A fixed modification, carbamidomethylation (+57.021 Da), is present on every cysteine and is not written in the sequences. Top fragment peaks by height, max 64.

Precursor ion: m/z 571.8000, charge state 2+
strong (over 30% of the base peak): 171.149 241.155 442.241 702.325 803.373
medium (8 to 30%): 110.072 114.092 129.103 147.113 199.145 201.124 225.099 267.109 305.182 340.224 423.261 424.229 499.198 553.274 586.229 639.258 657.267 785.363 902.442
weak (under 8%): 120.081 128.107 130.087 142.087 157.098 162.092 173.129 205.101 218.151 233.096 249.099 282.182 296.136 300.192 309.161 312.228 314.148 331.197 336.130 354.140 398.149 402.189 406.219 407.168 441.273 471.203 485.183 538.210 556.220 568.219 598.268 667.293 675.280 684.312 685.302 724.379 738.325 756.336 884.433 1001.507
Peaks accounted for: b2 241.155 | y7 803.373 | internal VV-CO 171.149 | y6 702.325 | y4 442.241 | y8 902.442 | y3 305.182 | a1 114.092 | y7-H2O 785.363 | internal VV 199.145 | y4-H2O 424.229 | internal HS 225.099 | y2-NH3 201.124 | b3 340.224 | imm H 110.072 | internal EH 267.109 | y5-H2O 553.274 | internal TMEH 499.198 | y1 147.113 | b4-H2O 423.261 | y1-H2O 129.103 | y8-H2O 884.433 | internal VVT 300.192 | internal VVT-H2O 282.182 | y1-NH3 130.087 | y6-NH3 685.302 | b1 142.087 | y9 1001.507 | b4 441.273 | internal TM-CO 205.101 | internal EH-H2O 249.099 | internal MEH 398.149 | internal HSA 296.136 | internal EHS-H2O 336.130 | y6-H2O 684.312 | a3 312.228 | y7 2+ 402.189 | y2 218.151 | internal MEHS 485.183 | internal EHS 354.140 | internal TM 233.096
Candidate peptides:
- [Acetyl]-VVVTMEHSAK, 99%
Error: +4.6 ppm; Intensity explained: 84%; Protein match: Succinyl-CoA:3-ketoacid coenzyme A transferase 1, mitochondrial (OXCT1, P55809); Residues whose order the peaks leave open: M5-E6

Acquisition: The biological material was derived from Homo sapiens. Digestion of the proteins employed trypsin. MS2 fragmentation method: HCD.